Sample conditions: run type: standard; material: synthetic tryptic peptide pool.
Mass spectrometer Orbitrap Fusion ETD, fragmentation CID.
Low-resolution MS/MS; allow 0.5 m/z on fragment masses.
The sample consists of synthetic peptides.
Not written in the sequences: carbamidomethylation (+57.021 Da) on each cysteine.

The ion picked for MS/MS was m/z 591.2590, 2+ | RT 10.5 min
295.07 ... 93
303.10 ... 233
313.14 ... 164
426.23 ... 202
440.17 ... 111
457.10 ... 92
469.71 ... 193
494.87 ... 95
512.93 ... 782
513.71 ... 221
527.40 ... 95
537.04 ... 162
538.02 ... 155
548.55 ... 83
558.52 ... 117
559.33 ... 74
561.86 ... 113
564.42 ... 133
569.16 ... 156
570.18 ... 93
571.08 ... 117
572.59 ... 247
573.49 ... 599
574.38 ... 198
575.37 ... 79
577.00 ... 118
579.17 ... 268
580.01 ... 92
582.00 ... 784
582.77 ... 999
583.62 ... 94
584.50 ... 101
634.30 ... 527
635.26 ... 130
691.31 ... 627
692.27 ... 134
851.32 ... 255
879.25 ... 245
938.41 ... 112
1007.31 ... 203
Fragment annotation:
440.17 → y3 +HQR
634.30 → y5 +PP
691.31 → y6 +G
851.32 → y7 +C
426.23 → y7 2+
938.41 → y8 +S
469.71 → y8 2+
512.93 → y9 2+ +S
879.25 → b8
1007.31 → b9 +Q
313.14 → b3-H2O
303.10 → y2 or a3
582.00 → precursor-H2O 2+
635.26 → y5 13C
692.27 → y6 13C
Best hit: (ac)-NSSCGPPHQR
P(correct): 0.90
Other candidates: -
Mods: acetylation on the N-terminus
Elemental formula: C46H72N18O17S
Precursor error: -0.8 ppm
Explained intensity: 51%
Backbone bonds with an ion: 8 of 9